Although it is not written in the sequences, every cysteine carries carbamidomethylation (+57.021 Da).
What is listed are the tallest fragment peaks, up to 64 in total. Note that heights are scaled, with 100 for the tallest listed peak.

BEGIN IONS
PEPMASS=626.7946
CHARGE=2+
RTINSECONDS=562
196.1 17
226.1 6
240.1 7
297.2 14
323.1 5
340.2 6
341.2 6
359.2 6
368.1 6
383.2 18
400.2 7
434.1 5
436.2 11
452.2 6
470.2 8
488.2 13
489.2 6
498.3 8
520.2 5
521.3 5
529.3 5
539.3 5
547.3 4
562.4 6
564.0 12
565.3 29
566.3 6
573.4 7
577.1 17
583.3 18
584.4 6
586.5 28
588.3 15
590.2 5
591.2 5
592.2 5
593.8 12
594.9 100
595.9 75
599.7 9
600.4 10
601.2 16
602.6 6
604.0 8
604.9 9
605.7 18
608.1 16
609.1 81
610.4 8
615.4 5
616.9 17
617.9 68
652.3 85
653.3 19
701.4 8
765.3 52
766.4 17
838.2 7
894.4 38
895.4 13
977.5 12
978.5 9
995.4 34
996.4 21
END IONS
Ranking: {"[Formyl]-TKTEISEM[Oxidation]NR": "very likely"}
Precursor mass error: -1.5 ppm
Cleavages seen: 7 of 9
Protein match: Keratin, type II cytoskeletal 8 (KRT8, P05787)
Protein's organism: Homo sapiens
Explained peaks:
240.1	b2-18
359.2	b3
383.2	y6^2
436.2	y3
470.2	b4-18
488.2	b4
489.2	b4 iso1
498.3	y8^2
547.3	y4-18
562.4	y9^2
565.3	y4
566.3	y4 iso1
583.3	b5-18
601.2	b5
617.9	p-18^2
652.3	y5
653.3	y5 iso1
765.3	y6
766.4	y6 iso1
894.4	y7
895.4	y7 iso1
977.5	y8-18
978.5	y8-18 iso1
995.4	y8
996.4	y8 iso1

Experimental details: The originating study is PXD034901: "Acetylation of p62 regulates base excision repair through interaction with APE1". The sample comes from Homo sapiens. Conditions of this sample: material: cells; genotype: Flag-p62 K264Q (acetylation-mimic) expression; treatment: pull-down bait Flag-p62-K264Q; extract: Flag-M2 affinity purification. The protease used was trypsin. MS instrument: LTQ Orbitrap Elite | fragmentation: CID. Fragments were measured at unit resolution, so match them within 0.5 m/z.